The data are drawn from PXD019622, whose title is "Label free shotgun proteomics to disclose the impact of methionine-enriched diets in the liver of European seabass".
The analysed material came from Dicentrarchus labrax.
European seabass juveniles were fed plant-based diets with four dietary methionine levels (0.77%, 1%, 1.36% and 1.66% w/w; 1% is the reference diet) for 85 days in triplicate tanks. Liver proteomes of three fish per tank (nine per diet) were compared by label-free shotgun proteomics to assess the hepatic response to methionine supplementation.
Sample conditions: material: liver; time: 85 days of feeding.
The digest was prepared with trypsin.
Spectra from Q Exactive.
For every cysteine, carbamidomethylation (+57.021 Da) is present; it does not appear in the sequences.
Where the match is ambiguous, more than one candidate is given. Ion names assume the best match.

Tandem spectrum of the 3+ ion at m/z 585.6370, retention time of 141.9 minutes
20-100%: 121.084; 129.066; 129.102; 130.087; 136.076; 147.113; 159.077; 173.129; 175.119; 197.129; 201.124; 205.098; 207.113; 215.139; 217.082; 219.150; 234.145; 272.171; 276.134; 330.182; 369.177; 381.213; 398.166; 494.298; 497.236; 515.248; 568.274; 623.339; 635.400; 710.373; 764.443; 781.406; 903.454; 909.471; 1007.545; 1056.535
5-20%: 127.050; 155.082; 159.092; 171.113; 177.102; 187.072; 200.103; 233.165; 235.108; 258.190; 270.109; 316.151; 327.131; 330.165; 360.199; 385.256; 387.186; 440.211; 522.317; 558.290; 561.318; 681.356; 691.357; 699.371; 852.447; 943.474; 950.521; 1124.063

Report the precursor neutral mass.
From (m/z − 1.00728) × 3 we get 1753.889 Da.

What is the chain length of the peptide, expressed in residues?
Number of residues: 18.

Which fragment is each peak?
147.113 (y1 +K), 234.145 (y2 +S), 381.213 (y3 +F), 494.298 (y4 +L), 623.339 (y5 +E), 710.373 (y6 +S), 781.406 (y7 +A), 852.447 (y8 +A), 909.471 (y9 +G), 1056.535 (y10 +F), 129.066 (b2 +AG), 200.103 (b3 +A), 515.248 (b6 +SEV), 699.371 (b8 +AI), 903.454 (b10 +FG), 129.102 (y1-18), 130.087 (y1-17), 398.166 (b5-18), 497.236 (b6-18), 568.274 (b7-18), 681.356 (b8-18), 159.077 (int(AS)), 171.113 (int(VA)), 177.102 (int(FG-28)), 205.098 (int(FG)), 207.113 (int(FS-28)), 217.082 (int(SE)), 235.108 (int(FS)), 276.134 (int(FGA)), 316.151 (int(SEV)), 330.165 (int(SEL)), 387.186 (int(ASEV))

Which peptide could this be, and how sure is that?
AGASEVAIFGAASELFSK
Reliability: confident, 99%
Also possible: none found

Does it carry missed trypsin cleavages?
The peptide contains none.

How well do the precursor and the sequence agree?
The calculated m/z equals 585.6368; accordingly, the error equals +0.3 ppm.